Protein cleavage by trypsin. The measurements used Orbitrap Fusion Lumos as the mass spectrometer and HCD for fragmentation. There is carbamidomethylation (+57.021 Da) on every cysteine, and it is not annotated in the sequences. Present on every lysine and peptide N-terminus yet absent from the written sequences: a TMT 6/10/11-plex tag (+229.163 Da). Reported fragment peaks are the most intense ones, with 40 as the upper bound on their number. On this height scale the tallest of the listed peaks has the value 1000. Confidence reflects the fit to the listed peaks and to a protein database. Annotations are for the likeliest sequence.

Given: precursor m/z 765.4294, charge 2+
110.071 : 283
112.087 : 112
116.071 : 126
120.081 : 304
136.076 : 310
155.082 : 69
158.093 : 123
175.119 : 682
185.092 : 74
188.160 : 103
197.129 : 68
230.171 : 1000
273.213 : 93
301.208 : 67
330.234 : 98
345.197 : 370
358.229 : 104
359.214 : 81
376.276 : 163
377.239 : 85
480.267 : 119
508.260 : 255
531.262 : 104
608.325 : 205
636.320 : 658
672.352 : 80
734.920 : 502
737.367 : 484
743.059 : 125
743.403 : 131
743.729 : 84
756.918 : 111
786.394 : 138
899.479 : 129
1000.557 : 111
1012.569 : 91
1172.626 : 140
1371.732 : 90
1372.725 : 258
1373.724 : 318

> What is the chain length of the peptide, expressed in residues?
Residue count: 12.

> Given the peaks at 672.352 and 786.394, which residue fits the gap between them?
The gap equals 114.042 and corresponds to asparagine (N), which has a residue mass of 114.043.

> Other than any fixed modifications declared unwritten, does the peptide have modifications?
None.

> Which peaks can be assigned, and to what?
| m/z | ion |
|---|---|
| 112.09 | imm R-NH3 |
| 158.09 | y1-NH3 |
| 175.12 | y1 |
| 230.17 | intact tag |
| 330.23 | a1 |
| 358.23 | b1 |
| 672.35 | b5 |
| 756.92 | precursor-NH3^2 |
| 786.39 | b6 |
| 899.48 | b7 |
| 1012.57 | b8 |
| 1172.63 | y11 |

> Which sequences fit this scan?
- QGGAENLLLTER: high, 99%

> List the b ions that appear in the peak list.
b1, b5, b6, b7 and b8.